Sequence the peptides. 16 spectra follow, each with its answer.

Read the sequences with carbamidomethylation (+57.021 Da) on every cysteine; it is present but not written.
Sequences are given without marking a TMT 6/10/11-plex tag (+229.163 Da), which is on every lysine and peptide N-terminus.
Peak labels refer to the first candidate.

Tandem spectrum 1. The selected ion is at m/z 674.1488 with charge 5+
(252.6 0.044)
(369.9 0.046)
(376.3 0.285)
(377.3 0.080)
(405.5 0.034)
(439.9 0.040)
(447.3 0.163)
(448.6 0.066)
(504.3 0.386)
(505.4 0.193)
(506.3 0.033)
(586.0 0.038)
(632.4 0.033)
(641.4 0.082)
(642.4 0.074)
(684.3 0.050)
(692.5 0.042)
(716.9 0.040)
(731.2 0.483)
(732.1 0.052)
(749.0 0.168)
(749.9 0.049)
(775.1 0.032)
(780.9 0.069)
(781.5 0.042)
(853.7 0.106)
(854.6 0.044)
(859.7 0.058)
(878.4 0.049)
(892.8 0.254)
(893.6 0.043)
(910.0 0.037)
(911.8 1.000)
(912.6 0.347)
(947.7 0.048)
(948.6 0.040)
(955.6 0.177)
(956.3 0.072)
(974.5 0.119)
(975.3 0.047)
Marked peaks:
376.3 y1 +K
447.3 y2 +A
504.3 y3 +G
692.5 y5 +GM
641.4 b4
947.7 b16^2
892.8 b23^3
974.5 b26^3 +GMG
878.4 b7-H2O
853.7 y22^3 or b22-H2O^3
911.8 b15^2 or b24^3
377.3 y1 iso1
ID: APQDPASMPCTRPPSAPHYLTAVGMGAK (0.90)

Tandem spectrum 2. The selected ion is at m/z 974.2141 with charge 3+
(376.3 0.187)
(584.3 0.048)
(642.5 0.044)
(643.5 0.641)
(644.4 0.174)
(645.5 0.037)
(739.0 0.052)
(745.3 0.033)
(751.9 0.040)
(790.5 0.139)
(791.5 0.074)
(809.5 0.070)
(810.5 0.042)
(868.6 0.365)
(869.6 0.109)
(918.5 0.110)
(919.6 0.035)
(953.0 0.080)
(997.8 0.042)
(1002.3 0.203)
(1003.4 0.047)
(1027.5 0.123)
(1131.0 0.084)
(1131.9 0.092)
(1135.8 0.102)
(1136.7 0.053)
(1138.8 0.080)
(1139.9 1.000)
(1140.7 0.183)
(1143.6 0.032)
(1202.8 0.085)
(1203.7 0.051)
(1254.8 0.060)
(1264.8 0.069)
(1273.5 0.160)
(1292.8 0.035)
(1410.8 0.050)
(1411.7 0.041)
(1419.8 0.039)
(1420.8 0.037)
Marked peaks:
376.3 y1 +K
643.5 y4 +PGI
790.5 y5 +M[+15.9949]
918.5 y6 +Q
1202.8 y9 +GNL
1027.5 y18^2
584.3 b4
868.6 b8
1135.8 b11 +PGI
1419.8 b14 +GVQ
739.0 b15^2 +G
1002.3 b20^2
1139.9 b22^2 +QM[+15.9949]
1273.5 b25^2 +PGI
1131.9 y21-H2O^2
644.4 y4 iso1
791.5 y5 iso1
869.6 b8 iso1
919.6 y6 iso1
1136.7 b11 iso1
1203.7 y9 iso1
1420.8 b14 iso1
ID: GPTVGGGLPGIGVQGLEGNLQM[+15.9949]PGIK (0.90)

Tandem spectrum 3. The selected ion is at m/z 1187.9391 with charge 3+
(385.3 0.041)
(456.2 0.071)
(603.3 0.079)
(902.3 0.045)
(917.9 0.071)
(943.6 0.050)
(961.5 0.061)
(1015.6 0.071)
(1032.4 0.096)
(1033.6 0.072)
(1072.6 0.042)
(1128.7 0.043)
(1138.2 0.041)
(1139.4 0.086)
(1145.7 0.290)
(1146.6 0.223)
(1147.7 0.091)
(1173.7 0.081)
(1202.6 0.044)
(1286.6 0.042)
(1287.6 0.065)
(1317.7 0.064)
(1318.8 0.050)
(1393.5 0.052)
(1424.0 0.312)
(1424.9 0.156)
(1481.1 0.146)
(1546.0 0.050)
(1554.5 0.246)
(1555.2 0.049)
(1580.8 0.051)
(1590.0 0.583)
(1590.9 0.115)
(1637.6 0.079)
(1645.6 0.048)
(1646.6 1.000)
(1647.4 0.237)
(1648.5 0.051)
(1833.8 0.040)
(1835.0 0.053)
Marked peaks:
385.3 y3 +LPR
456.2 y4 +A
603.3 y5 +M[+15.9949]
943.6 y8 +NLL
1072.6 y9 +E
1173.7 y10 +T
1286.6 y11 +L
961.5 b6
1032.4 b7 +A
1145.7 b8 +I
1202.6 b9 +G
1317.7 b10 +D
1833.8 b14
1424.0 b23^2
1033.6 b7 iso1
1146.6 b8 iso1
1318.8 b10 iso1
1835.0 b14 iso1
ID: LCEVTEAIGDCENLSELILTENLLM[+15.9949]ALPR (0.90)

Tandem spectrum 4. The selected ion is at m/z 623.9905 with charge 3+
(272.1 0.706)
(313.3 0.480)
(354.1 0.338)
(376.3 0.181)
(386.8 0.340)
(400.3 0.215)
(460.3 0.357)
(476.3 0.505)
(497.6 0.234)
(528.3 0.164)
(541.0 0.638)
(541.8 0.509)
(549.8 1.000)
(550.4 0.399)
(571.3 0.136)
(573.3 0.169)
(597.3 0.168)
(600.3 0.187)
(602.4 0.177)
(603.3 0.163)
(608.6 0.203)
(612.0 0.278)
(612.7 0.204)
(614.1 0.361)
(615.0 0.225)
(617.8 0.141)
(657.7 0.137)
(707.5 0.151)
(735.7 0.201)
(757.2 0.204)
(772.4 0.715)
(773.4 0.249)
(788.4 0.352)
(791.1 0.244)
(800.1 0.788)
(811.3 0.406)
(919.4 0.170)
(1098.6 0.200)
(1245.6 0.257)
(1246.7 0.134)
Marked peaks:
272.1 y2 +PR
400.3 y3 +Q
528.3 y4 +Q
313.3 y5^2 +P
772.4 y6 +F
386.8 y6^2
919.4 y7 +M[+15.9949]
541.8 y8^2 +Y
573.3 b3 +MVL
788.4 b5 +TN
476.3 b6^2 +Y
1098.6 b7 +M[+15.9949]
549.8 b7^2
1245.6 b8 +F
735.7 b10^2 +PQ
800.1 b11^2 +Q
791.1 b11-H2O^2
460.3 b2 or y7^2
773.4 y6 iso1
1246.7 b8 iso1
ID: MVLTNYM[+15.9949]FPQQPR (0.99)

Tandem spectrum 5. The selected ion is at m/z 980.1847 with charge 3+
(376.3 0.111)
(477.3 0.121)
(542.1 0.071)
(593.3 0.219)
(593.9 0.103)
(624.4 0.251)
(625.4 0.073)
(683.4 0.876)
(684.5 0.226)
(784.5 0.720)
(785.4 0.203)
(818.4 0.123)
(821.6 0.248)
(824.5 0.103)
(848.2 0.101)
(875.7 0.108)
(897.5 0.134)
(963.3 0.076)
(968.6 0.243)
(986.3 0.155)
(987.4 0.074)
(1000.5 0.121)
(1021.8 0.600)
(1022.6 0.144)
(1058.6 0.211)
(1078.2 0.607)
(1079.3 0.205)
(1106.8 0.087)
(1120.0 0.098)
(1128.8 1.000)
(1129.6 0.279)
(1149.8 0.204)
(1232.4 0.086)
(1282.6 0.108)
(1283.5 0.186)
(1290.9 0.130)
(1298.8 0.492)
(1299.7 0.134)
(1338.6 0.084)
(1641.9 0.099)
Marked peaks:
683.4 y6
784.5 y7 +T
897.5 y8 +L
968.6 y9 +A
1298.8 y23^2
875.7 b6
1338.6 b10
848.2 b13^2 +LQD
986.3 b15^2 +FE
1021.8 b16^2 +A
1078.2 b17^2 +L
1128.8 b18^2 +T
1290.9 b21^2 +PNL
684.5 y6 iso1
785.4 y7 iso1
ID: ILGNTFGM[+15.9949]CVLQDFEALTPNLLAR (0.90)

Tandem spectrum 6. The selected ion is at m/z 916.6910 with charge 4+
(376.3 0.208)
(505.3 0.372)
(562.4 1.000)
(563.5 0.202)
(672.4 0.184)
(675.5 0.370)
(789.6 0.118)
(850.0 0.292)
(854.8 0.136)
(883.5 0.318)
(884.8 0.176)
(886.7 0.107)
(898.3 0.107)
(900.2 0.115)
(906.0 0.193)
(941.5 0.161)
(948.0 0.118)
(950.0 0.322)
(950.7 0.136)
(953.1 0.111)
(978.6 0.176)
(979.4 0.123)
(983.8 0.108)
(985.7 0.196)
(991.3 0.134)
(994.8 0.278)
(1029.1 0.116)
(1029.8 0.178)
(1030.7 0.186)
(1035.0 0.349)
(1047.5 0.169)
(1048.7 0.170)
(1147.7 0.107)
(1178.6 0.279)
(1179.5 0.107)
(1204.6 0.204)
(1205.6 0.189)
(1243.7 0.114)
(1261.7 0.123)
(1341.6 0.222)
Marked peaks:
376.3 y1 +K
505.3 y2 +E
562.4 y3 +G
675.5 y4 +I
883.5 y14^2
983.8 y16^2 +EA
1243.7 y20^2
1047.5 b8
1178.6 b9 +M
1341.6 b10 +Y
850.0 b13^2 +NNE
950.0 b15^2 +EA
978.6 b16^2 +G
563.5 y3 iso1
1179.5 b9 iso1
ID: AGQSSEEEMYNNEEAGPAFEEFLSLIGEK (0.90)

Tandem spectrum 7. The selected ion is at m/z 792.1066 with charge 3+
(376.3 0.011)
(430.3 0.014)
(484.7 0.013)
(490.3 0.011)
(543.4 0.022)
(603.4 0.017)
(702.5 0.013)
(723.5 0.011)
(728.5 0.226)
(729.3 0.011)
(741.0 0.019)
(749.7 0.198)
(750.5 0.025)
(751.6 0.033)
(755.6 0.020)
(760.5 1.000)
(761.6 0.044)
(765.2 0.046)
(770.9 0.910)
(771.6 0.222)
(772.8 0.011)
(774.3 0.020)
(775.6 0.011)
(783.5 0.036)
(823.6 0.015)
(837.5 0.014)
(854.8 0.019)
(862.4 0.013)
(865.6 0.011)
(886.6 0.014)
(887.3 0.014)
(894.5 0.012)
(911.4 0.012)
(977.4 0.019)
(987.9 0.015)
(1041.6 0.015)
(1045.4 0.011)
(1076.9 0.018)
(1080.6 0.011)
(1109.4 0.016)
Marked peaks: no ion series assigned
ID: M[+15.9949]M[+15.9949]SKPQTSGAYVLNK (0.90)

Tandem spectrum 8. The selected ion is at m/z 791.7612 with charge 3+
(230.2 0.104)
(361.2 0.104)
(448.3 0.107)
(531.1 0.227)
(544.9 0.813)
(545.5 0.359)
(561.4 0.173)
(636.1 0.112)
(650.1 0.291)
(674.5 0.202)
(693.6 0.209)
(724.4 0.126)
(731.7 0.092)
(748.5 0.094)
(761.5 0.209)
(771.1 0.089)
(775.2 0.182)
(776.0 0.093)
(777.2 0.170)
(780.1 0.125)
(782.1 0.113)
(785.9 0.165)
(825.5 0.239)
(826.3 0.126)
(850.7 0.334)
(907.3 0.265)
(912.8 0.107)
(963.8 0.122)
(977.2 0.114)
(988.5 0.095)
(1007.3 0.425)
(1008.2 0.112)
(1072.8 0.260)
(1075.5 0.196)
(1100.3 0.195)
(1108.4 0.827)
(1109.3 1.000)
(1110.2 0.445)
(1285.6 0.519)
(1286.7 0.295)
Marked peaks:
724.4 y6
988.5 y8 +YT
1075.5 y9 +S
1285.6 y11 +PL
850.7 y13^2 +GK
907.3 y14^2 +L
963.8 y15^2 +L
1007.3 y16^2 +S
361.2 b1 +M
448.3 b2 +S
561.4 b3 +L
674.5 b4 +L
544.9 b6^2 +GK
650.1 b8^2 +PL
693.6 b9^2 +S
775.2 b10^2 +Y
912.8 b13^2 +TSS
1100.3 b16^2 +QSC
825.5 b11^2 or y7
785.9 precursor-H2O^3
1286.7 y11 iso1
ID: MSLLGKPLSYTSSQSCR (0.99)

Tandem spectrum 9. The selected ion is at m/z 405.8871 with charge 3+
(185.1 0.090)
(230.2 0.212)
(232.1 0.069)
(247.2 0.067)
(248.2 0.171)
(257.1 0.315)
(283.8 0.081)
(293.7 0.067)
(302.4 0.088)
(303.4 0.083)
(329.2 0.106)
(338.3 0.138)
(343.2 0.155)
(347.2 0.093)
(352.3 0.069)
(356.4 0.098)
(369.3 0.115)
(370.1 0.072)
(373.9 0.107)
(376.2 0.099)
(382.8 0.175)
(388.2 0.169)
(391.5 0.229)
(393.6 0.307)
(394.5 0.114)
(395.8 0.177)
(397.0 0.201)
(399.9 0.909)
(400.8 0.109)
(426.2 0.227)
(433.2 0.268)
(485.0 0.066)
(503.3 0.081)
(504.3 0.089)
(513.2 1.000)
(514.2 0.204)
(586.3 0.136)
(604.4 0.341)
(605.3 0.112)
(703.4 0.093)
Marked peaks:
232.1 y2 +GR
185.1 y3^2 +H
426.2 y4 +G
513.2 y5 +S
257.1 y5^2
343.2 b1 +I
503.3 b2 +C
604.4 b3 +T
703.4 b4 +V
395.8 b5^2 +S
586.3 b3-H2O
399.9 precursor-H2O^3
514.2 y5 iso1
605.3 b3 iso1
ID: ICTVSGHGR (0.99)

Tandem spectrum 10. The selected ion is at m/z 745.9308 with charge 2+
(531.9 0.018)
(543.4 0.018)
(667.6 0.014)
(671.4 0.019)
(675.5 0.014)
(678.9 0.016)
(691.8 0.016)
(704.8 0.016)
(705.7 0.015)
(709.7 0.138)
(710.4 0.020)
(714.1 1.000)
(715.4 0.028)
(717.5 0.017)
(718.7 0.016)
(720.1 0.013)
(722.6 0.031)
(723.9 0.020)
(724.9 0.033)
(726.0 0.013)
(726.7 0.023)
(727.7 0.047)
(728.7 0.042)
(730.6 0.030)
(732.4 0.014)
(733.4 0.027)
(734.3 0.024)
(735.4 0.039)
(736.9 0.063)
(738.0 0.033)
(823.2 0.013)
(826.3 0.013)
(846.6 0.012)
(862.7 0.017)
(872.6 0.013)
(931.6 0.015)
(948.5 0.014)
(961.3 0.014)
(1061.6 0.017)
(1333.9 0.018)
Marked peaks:
736.9 precursor-H2O^2
ID: SILQGNTM[+15.9949]LLR (0.90)

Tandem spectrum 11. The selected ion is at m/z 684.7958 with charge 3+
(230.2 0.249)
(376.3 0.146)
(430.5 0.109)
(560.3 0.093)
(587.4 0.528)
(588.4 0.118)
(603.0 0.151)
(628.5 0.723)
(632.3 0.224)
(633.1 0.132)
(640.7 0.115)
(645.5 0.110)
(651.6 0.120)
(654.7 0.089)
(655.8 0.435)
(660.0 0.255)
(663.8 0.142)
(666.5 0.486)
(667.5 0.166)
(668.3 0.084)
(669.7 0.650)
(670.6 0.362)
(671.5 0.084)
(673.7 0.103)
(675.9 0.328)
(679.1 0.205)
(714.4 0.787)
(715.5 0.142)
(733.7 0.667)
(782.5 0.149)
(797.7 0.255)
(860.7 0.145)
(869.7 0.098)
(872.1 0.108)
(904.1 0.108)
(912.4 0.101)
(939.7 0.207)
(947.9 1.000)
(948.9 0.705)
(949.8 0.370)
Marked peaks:
376.3 y1 +K
714.4 y4 +PQL
628.5 y7^2 +PSK
733.7 y9^2 +PI
587.4 b1 +K
797.7 b3 +PI
669.7 b6^2 +PSK
782.5 b8^2 +PQ
666.5 b2-H2O
679.1 precursor-H2O^3
588.4 b1 iso1
715.5 y4 iso1
ID: KPIPSKPQLK (0.95)

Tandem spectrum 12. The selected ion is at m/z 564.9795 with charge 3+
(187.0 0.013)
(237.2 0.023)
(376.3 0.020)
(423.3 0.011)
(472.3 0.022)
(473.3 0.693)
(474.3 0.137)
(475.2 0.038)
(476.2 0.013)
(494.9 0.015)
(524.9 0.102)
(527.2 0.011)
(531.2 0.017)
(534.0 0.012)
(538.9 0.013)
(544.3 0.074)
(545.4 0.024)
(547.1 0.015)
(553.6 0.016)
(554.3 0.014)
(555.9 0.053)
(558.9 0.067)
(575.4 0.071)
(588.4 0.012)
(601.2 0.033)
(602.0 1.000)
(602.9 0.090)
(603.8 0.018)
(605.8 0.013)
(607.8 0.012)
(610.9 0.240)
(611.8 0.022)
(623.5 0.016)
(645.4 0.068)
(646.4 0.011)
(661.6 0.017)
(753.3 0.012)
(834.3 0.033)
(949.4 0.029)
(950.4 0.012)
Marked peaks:
473.3 y2 +PK
237.2 y2^2
544.3 y3 +A
645.4 y4 +T
834.3 b6
949.4 b7 +D
524.9 b8^2 +V
575.4 b9^2 +T
610.9 b10^2 +A
602.0 b10-H2O^2
474.3 y2 iso1
545.4 y3 iso1
646.4 y4 iso1
950.4 b7 iso1
ID: SMEASVDVTAPK (0.99)

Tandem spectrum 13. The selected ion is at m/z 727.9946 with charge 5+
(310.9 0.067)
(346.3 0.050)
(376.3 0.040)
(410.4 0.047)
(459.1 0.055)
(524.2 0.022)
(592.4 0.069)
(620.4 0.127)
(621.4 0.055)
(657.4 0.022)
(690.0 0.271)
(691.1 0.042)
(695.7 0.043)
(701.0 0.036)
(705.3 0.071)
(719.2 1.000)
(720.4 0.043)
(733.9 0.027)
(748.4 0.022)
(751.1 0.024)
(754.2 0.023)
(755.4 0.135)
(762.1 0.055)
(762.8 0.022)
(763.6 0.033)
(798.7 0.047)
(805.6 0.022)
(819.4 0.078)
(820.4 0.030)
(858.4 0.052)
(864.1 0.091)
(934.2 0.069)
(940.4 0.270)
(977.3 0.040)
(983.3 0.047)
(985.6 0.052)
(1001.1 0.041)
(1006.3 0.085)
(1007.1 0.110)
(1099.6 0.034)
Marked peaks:
376.3 y1 +K
620.4 y3 +PF
310.9 y3^2
592.4 b3 +TNF
819.4 b5 +VQ
940.4 b24^3
1006.3 b26^3 +PT
864.1 y22^3 or b22^3
621.4 y3 iso1
820.4 b5 iso1
ID: TNFVQPMPGEGLRPSLPTQAHTTQPTPFK (0.90)

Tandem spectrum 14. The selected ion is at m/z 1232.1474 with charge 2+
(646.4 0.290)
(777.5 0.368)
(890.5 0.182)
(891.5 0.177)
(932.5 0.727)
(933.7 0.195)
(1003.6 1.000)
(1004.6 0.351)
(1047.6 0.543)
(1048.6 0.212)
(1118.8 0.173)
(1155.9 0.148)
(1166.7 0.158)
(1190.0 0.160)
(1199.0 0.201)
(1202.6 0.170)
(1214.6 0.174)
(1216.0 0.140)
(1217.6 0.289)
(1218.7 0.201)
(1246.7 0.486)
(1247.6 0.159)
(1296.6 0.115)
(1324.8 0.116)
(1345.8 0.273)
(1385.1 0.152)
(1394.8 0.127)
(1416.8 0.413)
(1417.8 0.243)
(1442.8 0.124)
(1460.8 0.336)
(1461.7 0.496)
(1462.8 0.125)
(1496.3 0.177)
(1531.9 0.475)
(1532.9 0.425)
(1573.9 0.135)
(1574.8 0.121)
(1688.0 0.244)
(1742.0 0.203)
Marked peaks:
932.5 y8
1047.6 y9 +D
1217.6 y11 +GL
1345.8 y12 +Q
1460.8 y13 +D
1573.9 y14 +L
646.4 b4
777.5 b5 +M
890.5 b6 +L
1003.6 b7 +L
1118.8 b8 +D
1246.7 b9 +Q
1416.8 b11 +GL
1531.9 b12 +D
1742.0 b14 +PL
1442.8 y13-H2O
933.7 y8 iso1
1004.6 b7 iso1
1048.6 y9 iso1
1247.6 b9 iso1
1417.8 b11 iso1
1532.9 b12 iso1
1574.8 y14 iso1
ID: ESSLMLLDQGLDPLGYEIQL (0.90)

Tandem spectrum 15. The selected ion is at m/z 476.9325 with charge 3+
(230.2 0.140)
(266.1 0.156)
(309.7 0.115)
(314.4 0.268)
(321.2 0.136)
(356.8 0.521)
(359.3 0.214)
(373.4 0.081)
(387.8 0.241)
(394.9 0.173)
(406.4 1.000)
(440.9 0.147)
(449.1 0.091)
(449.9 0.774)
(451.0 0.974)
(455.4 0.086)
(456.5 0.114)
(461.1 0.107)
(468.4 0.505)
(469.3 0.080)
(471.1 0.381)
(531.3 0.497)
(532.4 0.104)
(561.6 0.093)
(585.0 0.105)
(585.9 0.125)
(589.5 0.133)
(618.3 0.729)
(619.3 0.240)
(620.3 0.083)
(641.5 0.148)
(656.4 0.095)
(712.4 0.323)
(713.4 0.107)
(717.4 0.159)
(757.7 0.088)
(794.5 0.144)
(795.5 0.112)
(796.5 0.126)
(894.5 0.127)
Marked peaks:
531.3 y4
266.1 y4^2
618.3 y5 +S
309.7 y5^2
717.4 y6 +V
359.3 y6^2
394.9 y7^2 +A
641.5 b5
712.4 b6 +A
356.8 b6^2
406.4 b7^2 +V
449.9 b8^2 +S
440.9 b8-H2O^2
471.1 precursor-H2O^3
532.4 y4 iso1
619.3 y5 iso1
713.4 b6 iso1
ID: TAPAAAVSPMQR (0.90)

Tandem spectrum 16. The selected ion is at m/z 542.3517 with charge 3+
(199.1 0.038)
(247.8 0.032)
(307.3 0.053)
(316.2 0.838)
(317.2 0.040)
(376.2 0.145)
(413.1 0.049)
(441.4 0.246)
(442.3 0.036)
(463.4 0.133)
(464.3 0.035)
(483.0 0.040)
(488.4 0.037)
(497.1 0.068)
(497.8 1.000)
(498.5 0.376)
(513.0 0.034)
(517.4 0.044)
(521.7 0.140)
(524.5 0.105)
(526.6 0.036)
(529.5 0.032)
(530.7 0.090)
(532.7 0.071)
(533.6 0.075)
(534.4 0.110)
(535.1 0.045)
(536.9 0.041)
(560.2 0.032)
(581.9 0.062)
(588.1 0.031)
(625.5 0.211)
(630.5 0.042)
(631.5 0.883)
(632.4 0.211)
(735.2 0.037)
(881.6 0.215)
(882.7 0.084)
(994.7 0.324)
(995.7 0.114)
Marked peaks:
376.2 y1 +K
463.4 y2 +S
534.4 y3 +A
631.5 y4 +P
316.2 y4^2
536.9 y9^2
881.6 b7
441.4 b7^2
994.7 b8 +I
497.8 b8^2
581.9 b10^2 +PA
625.5 b11^2 +S
517.4 y3-NH3
464.3 y2 iso1
632.4 y4 iso1
882.7 b7 iso1
995.7 b8 iso1
ID: LLPTVAGIPASK (0.99)

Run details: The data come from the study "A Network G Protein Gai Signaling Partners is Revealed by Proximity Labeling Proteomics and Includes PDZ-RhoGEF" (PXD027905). Organism: Homo sapiens. Proteins were subjected to digestion with trypsin. The instrument in this experiment was Orbitrap Fusion; ions were fragmented by CID. Expect fragment mass errors of up to 0.5 m/z.